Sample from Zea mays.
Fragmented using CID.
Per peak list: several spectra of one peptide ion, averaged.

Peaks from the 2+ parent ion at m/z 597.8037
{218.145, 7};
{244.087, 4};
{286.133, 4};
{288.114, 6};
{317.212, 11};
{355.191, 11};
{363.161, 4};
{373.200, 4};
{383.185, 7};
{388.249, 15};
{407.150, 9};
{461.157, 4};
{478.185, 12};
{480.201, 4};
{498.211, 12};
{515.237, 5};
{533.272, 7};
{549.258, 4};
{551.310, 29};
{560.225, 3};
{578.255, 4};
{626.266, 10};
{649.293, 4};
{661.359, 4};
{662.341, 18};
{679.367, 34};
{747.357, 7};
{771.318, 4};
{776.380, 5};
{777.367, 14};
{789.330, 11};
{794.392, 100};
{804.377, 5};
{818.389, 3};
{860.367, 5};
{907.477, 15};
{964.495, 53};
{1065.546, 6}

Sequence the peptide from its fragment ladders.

The precursor m/z of 597.8037 at charge 2+ translates to a neutral mass of 1193.593 Da.

y ladder as read from the C-terminus, with water plus a proton (19.018) as the base:
y2 218.145: +199.127 = a gap that could be A + K
y3 317.212: +99.067 = V
y4 388.249: +71.037 = A
y5 551.310: +163.061 = Y
y6 679.367: +128.057 = Q
y7 794.392: +115.025 = D
y8 907.477: +113.085 = L/I
y9 964.495: +57.018 = G
y10 1065.546: +101.051 = T
Intact peptide (MH+) less the final y ion: 129.05 = E

Together the steps give ETGLDQYAV<gap 199.127>, with each open stretch written as its mass. I and L are not distinguished.

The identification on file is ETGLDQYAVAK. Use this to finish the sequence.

The gap of 199.127 is AK, calculated 199.132.
Whole peptide: calculated 1193.593 Da, measured 1193.593.

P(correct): 0.99
Annotated peaks: 218.145 [y2] | 244.087 [internal DQ] | 286.133 [internal GLD] | 288.114 [b3] | 317.212 [y3] | 363.161 [internal QYA] | 383.185 [b4-H2O] | 388.249 [y4] | 407.150 [internal DQY] | 478.185 [internal DQYA] | 498.211 [b5-H2O] | 533.272 [y10(2+)] | 551.310 [y5] | 626.266 [b6-H2O] | 662.341 [y6-NH3] | 679.367 [y6] | 776.380 [y7-H2O] | 777.367 [y7-NH3] | 789.330 [b7-H2O] | 794.392 [y7] | 860.367 [b8-H2O] | 907.477 [y8] | 964.495 [y9] | 1065.546 [y10]